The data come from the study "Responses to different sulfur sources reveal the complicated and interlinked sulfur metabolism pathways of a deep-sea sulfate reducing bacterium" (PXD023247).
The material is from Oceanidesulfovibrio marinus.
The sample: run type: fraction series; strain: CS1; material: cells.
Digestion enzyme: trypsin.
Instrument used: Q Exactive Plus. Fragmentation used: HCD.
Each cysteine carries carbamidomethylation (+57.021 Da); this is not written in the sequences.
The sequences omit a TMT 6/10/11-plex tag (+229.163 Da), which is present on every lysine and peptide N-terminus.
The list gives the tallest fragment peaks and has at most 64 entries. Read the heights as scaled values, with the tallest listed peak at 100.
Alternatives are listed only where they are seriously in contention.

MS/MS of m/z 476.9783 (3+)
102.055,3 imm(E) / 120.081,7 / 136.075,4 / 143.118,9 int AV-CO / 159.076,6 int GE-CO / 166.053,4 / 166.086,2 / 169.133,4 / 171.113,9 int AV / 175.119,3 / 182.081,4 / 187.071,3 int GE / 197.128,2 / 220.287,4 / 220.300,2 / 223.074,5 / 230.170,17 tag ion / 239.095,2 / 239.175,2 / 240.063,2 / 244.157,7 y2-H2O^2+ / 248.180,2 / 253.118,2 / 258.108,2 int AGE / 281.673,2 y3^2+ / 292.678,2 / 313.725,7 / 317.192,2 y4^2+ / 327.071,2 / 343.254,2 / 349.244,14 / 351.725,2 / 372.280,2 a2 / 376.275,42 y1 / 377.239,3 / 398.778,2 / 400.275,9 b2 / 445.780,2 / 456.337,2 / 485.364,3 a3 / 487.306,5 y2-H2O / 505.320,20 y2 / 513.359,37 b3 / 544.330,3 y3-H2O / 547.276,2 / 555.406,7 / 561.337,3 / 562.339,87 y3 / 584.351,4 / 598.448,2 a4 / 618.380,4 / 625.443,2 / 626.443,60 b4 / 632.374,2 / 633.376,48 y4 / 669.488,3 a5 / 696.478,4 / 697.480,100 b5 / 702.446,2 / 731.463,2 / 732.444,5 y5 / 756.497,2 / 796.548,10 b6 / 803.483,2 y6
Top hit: GLLLAVAGEK (0.99)
Modifications: only the fixed ones
Formula: C60[13C]8H119N13[15N]2O17
Explained intensity: 81%
Bonds covered: 8 of 9
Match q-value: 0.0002
Measured neutral mass: 1427.913 Da
Residues the ladder does not order: G1-L2